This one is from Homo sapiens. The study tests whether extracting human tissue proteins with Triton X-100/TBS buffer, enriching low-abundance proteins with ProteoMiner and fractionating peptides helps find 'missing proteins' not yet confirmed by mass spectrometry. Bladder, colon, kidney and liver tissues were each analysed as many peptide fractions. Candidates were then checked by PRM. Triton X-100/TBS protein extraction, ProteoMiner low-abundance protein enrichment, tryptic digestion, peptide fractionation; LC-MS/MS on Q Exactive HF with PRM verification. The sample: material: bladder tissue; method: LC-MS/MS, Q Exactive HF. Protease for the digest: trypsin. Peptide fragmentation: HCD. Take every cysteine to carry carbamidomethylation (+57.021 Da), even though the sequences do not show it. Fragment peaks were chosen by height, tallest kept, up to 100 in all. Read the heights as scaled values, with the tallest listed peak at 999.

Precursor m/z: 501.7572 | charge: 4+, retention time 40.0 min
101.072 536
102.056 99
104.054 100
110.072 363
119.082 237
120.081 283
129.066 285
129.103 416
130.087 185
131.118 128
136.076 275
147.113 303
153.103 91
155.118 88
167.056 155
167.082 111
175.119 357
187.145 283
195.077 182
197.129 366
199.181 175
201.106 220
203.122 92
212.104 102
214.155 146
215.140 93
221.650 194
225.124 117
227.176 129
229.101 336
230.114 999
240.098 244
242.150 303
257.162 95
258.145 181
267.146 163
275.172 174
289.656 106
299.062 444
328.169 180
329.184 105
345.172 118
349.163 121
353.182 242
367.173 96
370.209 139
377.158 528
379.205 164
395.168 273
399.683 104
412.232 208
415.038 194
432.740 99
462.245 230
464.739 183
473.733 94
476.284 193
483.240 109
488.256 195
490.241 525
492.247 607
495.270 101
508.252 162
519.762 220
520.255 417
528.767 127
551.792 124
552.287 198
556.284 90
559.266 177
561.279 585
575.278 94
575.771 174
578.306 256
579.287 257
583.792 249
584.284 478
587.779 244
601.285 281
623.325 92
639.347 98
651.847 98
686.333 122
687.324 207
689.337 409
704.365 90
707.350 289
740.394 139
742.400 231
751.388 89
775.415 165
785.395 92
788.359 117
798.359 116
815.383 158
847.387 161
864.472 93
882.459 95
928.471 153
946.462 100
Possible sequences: {"EQHLAQLQQLQQM[Oxidation]HQK": "99%"}
Chemical formula: C84H138N28O27S
Mass error: -0.5 ppm
Backbone bonds with an ion: 12 of 15
Taxon: Homo sapiens
Order not shown by the fragments: E1-H3, L7-Q8
Labelled peaks: Q immonium = 101.07 | a1 = 102.06 | M immonium = 104.05 | H immonium = 110.07 | y1-H2O = 129.10 | y1-NH3 = 130.09 | y1 = 147.11 | a2 = 230.11 | b2-H2O = 240.10 | y2-H2O = 257.16 | y2-NH3 = 258.15 | y2 = 275.17 | b6-H2O^2+ = 345.17 | a3 = 367.17 | internal QLQ = 370.21 | b3-H2O = 377.16 | b3 = 395.17 | y6-NH3^2+ = 399.68 | y3 = 412.23 | y7-CH4SO^2+ = 432.74 | y7^2+ = 464.74 | b4-H2O = 490.24 | y4-CH4SO = 495.27 | b4 = 508.25 | y8-NH3^2+ = 520.26 | y8^2+ = 528.77 | y4 = 559.27 | b5-H2O = 561.28 | b5 = 579.29 | y9-NH3^2+ = 584.28 | y5-CH4SO = 623.33 | y5 = 687.32 | b6-H2O = 689.34 | b6 = 707.35 | y6-CH4SO = 751.39 | y6-NH3 = 798.36 | y6 = 815.38 | y7-CH4SO = 864.47 | y7 = 928.47